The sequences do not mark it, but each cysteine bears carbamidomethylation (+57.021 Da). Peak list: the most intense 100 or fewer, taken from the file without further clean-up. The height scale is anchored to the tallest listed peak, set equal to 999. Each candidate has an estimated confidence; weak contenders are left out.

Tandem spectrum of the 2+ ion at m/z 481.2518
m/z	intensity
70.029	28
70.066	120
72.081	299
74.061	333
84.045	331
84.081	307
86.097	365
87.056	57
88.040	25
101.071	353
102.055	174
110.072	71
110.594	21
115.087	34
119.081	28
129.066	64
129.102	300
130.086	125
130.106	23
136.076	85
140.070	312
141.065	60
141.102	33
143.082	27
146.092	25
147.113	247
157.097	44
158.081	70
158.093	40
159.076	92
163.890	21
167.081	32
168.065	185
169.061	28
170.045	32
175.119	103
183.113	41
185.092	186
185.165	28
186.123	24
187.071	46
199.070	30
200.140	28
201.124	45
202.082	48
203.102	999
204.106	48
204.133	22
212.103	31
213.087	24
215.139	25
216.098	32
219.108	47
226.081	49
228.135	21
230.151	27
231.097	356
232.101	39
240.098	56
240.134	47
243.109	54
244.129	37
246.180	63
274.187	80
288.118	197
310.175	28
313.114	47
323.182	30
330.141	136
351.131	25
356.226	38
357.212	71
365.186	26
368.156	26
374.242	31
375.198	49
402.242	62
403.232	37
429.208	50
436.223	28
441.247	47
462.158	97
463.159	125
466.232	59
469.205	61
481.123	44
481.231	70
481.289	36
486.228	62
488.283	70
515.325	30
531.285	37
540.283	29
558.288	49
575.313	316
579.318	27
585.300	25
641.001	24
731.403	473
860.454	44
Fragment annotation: y1+ = 147.11; y2+ = 246.18; y3+ = 374.24; y4+ = 488.28; y5+ = 575.31; y7+ = 731.40; y8+ = 860.45; b2+ = 231.10; b3+ = 288.12; y1-H2O+ = 129.10; y1-NH3+ = 130.09; y3-H2O+ = 356.23; y3-NH3+ = 357.21; y5-NH3+ = 558.29; b2-H2O+ = 213.09; a1+ = 74.06; a2+ = 203.10; internal GVS = 244.13; internal SNQ = 330.14; internal VSNQ = 429.21; V immonium = 72.08; E-H2O immonium = 84.05; K-NH3 immonium = 84.08; N immonium = 87.06; Q immonium = 101.07; E immonium = 102.06; y1-H2O+ isotope = 130.11; a2+ isotope = 204.11; b2+ isotope = 232.10
ID: TEGVSNQVK
Match confidence: 0.99
Mods: none
Elemental formula: C39H68N12O16
Theoretical neutral mass: 960.4876 Da
Precursor error: +1.5 ppm
Matched intensity: 58%
Observed mass: 960.489 Da

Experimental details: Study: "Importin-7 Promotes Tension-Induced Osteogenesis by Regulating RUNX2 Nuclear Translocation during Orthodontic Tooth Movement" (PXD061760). Source species: Rattus norvegicus. Conditions of this sample: material: bone marrow mesenchymal stem cells (lysate); pull-down: anti-IPO7 antibody; extract: immunoprecipitate. The digest was prepared with trypsin. The measurements were made on Q Exactive. Fragment m/z values are singly charged equivalents where a charge could be assigned, and as recorded otherwise.